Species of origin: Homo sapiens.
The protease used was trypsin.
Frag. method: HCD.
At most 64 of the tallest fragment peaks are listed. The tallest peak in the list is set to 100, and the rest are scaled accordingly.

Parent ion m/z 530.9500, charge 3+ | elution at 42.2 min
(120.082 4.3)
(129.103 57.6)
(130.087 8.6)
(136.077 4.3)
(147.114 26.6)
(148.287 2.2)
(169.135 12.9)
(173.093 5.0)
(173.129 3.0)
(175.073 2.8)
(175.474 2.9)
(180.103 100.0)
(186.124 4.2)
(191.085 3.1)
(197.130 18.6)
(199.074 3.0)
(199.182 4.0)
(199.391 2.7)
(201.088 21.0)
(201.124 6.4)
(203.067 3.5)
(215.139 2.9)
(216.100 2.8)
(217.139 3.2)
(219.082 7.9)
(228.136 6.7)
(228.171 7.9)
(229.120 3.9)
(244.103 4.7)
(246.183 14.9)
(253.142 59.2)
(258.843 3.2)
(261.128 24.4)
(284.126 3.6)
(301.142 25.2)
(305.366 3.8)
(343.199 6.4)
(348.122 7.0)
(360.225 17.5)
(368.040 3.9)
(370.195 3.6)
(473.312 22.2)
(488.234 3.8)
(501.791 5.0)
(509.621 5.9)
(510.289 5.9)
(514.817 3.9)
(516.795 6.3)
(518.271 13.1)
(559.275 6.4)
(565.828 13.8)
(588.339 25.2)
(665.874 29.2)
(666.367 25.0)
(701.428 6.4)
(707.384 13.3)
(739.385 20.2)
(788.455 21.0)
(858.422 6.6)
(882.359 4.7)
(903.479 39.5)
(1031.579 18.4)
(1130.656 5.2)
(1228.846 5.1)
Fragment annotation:
y1 147.114
y2 246.183
y3 360.225
y4 473.312
y5 588.339
y6 701.428
y7 788.455
y8 903.479
y9 1031.579
y10 1130.656
y10(2+) 565.828
y12(2+) 665.874
y13(2+) 739.385
b2 261.128
y1-18 129.103
y1-17 130.087
y2-18 228.171
y3-17 343.199
y13-64(2+) 707.384
b2-64 197.130
prec-64(3+) 509.621
internal M[Oxidation]AE 348.122
First choice: LM[Oxidation]AEVKDSLDINVK - strong
Chemical formula: C68H119N17O24S; Calculated monoisotopic mass: 1589.8335 Da; Precursor mass error: -3.3 ppm; Intensity explained: 50%; Source protein: Endophilin-A3 (SH3GL3, Q99963); Measured neutral mass: 1589.828 Da; Residues the ladder does not order: A3-E4